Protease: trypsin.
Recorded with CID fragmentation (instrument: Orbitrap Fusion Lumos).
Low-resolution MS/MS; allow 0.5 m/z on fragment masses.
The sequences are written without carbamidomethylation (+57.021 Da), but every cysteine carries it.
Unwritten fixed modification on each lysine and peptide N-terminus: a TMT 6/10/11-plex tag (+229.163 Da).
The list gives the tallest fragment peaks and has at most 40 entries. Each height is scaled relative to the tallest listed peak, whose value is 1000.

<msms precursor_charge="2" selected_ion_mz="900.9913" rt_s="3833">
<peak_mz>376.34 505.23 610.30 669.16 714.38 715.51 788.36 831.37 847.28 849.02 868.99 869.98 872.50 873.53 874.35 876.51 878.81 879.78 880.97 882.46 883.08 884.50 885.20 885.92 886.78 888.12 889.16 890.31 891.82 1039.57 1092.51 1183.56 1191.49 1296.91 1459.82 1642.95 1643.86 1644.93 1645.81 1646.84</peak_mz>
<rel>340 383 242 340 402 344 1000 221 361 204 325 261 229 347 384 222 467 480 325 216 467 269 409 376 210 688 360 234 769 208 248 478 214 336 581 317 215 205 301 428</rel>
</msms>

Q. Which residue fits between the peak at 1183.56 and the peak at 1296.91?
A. With a residue mass of 113.08, leucine or isoleucine (L/I) matches the gap of 113.35.

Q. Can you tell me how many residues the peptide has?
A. The peptide has 13 residues.

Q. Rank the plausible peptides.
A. SGMIGSGLCVFSK - confident, 99%

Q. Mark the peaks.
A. precursor-H2O²⁺ = 891.82; y9 = 1183.56; y11²⁺ = 714.38; b3 = 505.23; y1 = 376.34; y10 = 1296.91; b9 = 1092.51; y3 = 610.30; b10 = 1191.49; y7 = 1039.57

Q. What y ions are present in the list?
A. y1, y3, y7, y9, y10 and y11.

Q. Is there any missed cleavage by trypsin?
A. None present.

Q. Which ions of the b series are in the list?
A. b3, b9 and b10.